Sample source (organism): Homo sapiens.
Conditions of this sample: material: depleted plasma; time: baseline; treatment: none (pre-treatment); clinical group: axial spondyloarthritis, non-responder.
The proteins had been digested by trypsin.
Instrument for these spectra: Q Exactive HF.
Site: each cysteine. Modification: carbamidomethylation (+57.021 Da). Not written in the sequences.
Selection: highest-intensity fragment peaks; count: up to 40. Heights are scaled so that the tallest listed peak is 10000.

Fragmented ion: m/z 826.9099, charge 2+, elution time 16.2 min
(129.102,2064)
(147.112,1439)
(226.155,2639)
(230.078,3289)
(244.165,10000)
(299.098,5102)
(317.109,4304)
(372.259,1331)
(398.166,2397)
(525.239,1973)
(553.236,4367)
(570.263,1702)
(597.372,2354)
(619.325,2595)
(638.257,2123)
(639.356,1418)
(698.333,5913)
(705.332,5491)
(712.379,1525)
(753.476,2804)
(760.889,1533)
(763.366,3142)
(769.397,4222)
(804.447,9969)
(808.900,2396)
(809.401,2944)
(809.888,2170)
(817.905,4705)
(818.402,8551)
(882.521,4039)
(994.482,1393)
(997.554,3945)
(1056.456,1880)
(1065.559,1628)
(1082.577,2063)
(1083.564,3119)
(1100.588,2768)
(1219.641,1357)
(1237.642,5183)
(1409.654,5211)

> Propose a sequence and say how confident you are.
DNSVHW[Dioxidation]ERPQKPK 90%

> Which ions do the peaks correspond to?
  147.112 y1
  244.165 y2
  372.259 y3
  597.372 y5
  753.476 y6
  882.521 y7
  1100.588 y8
  1237.642 y9
  619.325 y9²⁺
  712.379 y11²⁺
  769.397 y12²⁺
  230.078 b2
  317.109 b3
  553.236 b5
  1056.456 b8
  1409.654 b11
  705.332 b11²⁺
  129.102 y1-H2O
  226.155 y2-H2O
  1082.577 y8-H2O
  1083.564 y8-NH3
  1219.641 y9-H2O
  760.889 y12-NH3²⁺
  299.098 b3-H2O
  398.166 b4-H2O
  525.239 a5
  817.905 precursor-H2O²⁺
  818.402 precursor-NH3²⁺